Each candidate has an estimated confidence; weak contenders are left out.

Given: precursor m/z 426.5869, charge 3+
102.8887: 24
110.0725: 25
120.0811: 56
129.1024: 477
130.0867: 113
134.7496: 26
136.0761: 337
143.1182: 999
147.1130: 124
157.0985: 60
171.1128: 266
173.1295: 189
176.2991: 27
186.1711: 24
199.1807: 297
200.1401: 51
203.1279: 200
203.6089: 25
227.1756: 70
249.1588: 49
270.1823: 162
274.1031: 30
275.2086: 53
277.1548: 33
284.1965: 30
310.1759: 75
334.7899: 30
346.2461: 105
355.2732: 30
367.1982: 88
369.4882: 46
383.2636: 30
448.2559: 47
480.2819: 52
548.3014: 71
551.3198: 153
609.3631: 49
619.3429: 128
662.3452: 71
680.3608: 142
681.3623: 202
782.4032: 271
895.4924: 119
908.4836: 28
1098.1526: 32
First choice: LLGVIYASDAKK
Reliability: very high, 99%
Modifications: none
Molecular formula: C59H100N14O17
Calculated mass: 1276.7391 Da
Mass error: -0.2 ppm
Intensity explained: 47%
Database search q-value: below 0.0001
Precursor neutral mass: 1276.739 Da
Stretches of unproven order: S8-D9
Peaks accounted for:
y1-H2O 129.10
y1-NH3 130.09
imm(Y) 136.08
y1 147.11
a2 199.18
b2 227.18
int LGV 270.18
int ASD 274.10
y2 275.21
b3 284.20
y6 2+ 310.18
y3 346.25
a4 355.27
b4 383.26
y8 2+ 448.26
y5 548.30
y6 619.34
y7 782.40
y8 895.49

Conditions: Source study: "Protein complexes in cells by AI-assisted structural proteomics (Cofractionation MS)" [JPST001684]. Organism of origin: Bacillus subtilis subsp. subtilis str. 168. Sample conditions: strain: 168. Cleavage enzyme: trypsin. Instrument: Q Exactive.